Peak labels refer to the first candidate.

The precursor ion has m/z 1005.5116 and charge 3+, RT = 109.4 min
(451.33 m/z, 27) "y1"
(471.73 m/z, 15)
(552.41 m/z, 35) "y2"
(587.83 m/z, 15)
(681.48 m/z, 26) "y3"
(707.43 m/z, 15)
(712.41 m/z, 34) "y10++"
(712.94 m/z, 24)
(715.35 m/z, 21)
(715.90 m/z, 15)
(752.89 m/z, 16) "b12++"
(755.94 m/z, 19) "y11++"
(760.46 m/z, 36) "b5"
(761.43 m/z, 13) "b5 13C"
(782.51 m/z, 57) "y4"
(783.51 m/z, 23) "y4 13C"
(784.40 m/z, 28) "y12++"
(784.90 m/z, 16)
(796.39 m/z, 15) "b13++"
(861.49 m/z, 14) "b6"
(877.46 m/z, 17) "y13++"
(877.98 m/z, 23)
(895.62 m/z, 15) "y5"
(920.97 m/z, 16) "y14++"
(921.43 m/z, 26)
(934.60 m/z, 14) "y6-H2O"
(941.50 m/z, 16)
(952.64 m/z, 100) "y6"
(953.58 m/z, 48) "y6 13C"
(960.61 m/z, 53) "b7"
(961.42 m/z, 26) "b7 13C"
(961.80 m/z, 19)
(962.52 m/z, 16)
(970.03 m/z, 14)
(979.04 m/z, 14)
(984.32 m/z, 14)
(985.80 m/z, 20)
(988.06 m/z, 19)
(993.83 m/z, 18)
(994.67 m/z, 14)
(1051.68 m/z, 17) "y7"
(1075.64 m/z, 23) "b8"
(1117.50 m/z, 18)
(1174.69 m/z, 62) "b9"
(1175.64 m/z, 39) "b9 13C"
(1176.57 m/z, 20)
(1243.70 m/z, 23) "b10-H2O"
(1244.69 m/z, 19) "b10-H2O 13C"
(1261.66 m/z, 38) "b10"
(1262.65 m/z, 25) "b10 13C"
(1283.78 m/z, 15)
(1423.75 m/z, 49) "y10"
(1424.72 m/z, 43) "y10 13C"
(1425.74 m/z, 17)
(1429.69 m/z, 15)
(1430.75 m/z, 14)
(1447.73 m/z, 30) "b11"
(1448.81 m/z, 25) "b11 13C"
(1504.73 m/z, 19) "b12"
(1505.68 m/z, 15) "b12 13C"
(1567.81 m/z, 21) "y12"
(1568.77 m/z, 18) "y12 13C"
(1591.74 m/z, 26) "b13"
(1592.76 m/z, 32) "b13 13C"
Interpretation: (+304.21)-GDSPVTVDVSWGSPDC(+57.02)VGLTETK(+304.21)
Conf.: confident, 99%
Close rivals: nothing close
Calculated monoisotopic mass: 3013.5200 Da; Precursor error: -2.3 ppm; Matched intensity: 73%; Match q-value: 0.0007; Protein: Stromal interaction molecule 2 (STIM2, Q9P246); Location: 638-660; Measured neutral mass: 3013.513 Da; Residues the ladder does not order: G1-V5, P14-C16

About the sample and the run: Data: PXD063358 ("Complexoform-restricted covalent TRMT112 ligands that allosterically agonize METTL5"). Sample source (organism): Homo sapiens. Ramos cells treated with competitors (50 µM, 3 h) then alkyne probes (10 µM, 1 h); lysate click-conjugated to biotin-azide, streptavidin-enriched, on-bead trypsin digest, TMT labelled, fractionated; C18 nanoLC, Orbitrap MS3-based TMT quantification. Conditions of this sample: strain: Ramos; material: cells; extract: streptavidin enrichment of probe-labelled proteins (protein-directed ABPP); method: TMT multiplex, MS3, Orbitrap; multiplexed conditions: DMSO or competitors FWG-1A, FWG-1B, FWG-2A, FWG-2B (50 µM, 3 h) followed by alkyne probes FWG-3A, FWG-3B, FWG-4A, FWG-4B (10 µM, 1 h); fraction: 06. The digesting enzyme was trypsin. The technique used to fragment the peptides was CID. Fragment tolerance: 0.5 m/z.